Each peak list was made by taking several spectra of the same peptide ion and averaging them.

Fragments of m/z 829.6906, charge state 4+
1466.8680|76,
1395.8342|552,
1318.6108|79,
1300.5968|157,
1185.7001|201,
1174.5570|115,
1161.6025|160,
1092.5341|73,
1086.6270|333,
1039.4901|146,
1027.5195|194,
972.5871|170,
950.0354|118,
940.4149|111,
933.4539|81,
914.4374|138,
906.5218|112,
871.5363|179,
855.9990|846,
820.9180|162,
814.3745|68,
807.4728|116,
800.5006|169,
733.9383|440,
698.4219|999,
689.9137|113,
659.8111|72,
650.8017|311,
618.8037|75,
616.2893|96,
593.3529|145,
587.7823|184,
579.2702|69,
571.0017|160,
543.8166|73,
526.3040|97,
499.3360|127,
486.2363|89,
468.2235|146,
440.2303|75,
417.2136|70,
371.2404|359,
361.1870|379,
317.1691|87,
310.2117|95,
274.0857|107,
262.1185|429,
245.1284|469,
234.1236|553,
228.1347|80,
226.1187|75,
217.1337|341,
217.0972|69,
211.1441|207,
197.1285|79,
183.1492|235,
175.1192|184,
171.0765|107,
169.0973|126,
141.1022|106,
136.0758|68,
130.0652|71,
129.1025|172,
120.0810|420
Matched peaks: y1+ at 175.1192, y3+ at 371.2404, y4+ at 499.3360, y7+ at 800.5006, y8+ at 871.5363, y9+ at 972.5871, y10+ at 1086.6270, y10++ at 543.8166, y11+ at 1185.7001, y11++ at 593.3529, y13+ at 1395.8342, y13++ at 698.4219, y14+ at 1466.8680, y14++ at 733.9383, y15++ at 807.4728, y16++ at 855.9990, y16+++ at 571.0017, y17++ at 906.5218, y18++ at 950.0354, b2+ at 262.1185, b3+ at 361.1870, b8+ at 914.4374, b9+ at 1027.5195, b10+ at 1174.5570, b10++ at 587.7823, b11++ at 616.2893, b12+ at 1318.6108, b12++ at 659.8111, y13-NH3++ at 689.9137, b10-NH3++ at 579.2702, b12-H2O+ at 1300.5968, b12-H2O++ at 650.8017, a2+ at 234.1236, internal-AP-CO at 141.1022, internal-AP at 169.0973, internal-PI-CO at 183.1492, internal-PV at 197.1285, internal-PI at 211.1441, internal-PF-CO at 217.1337, internal-PF at 245.1284, internal-PIV at 310.2117, internal-TPFA at 417.2136, internal-PFAPI at 526.3040, imm F at 120.0810
Call: NFVLSHTDLM[+15.9949]GSVSTPFAPIVNTATSLKPVR [0.99]
Modifications: oxidation on M10 | Elemental formula: C148H239N39O45S | Matched intensity: 84% | Backbone bonds with an ion: 21 of 30 | Stretches of unproven order: N1-F2, L4-D8, P19-I20, T25-L27, P29-V30

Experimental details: The biological source of the sample is Escherichia coli. Fragmentation = HCD.